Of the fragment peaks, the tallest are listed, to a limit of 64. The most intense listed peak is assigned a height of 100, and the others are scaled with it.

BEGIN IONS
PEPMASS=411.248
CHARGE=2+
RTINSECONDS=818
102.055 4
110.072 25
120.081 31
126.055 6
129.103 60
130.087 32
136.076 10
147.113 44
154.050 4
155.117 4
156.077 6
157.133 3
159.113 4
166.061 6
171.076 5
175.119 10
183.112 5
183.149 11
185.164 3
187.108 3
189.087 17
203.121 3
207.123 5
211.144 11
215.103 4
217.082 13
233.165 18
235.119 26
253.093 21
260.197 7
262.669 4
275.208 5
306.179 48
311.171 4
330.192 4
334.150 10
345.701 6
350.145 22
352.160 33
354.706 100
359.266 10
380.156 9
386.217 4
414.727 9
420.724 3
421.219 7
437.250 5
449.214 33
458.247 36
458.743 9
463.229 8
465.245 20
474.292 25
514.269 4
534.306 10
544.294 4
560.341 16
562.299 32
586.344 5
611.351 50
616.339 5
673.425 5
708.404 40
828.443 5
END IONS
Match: LPHDVIK, 0.99
Elemental formula: C38H64N10O10; Monoisotopic mass: 820.4807 Da; Intensity explained: 69%; Cleavages seen: 6 of 6; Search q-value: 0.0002; Taxon: Vibrio cholerae
Ion assignments: 354.71 is y6++, 129.10 is y1-H2O, 611.35 is y5, 306.18 is y5++, 147.11 is y1, 708.40 is y6, 449.21 is int PHDV, 352.16 is int HDV, 130.09 is y1-NH3, 562.30 is b5, 235.12 is int PH, 474.29 is y4, 110.07 is immonium H, 350.15 is int PHD, 253.09 is int HD, 465.25 is int HDVI, 211.14 is b2, 183.15 is a2, 359.27 is y3, 534.31 is a5, 463.23 is b4, 260.20 is y2, 345.70 is y6-H2O++, 207.12 is int PH-CO, 215.10 is int DV, 330.19 is b3-H2O, 187.11 is int DV-CO

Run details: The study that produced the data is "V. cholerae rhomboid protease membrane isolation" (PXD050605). Sample species: Vibrio cholerae O1 biovar El Tor str. N16961. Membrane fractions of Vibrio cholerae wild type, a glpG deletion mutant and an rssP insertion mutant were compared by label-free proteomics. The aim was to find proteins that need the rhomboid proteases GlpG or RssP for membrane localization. Sample details: strain: N16961; material: membrane fraction; fraction: gel band 10. The proteins underwent trypsin digestion. Acquisition was done on Orbitrap Fusion Lumos.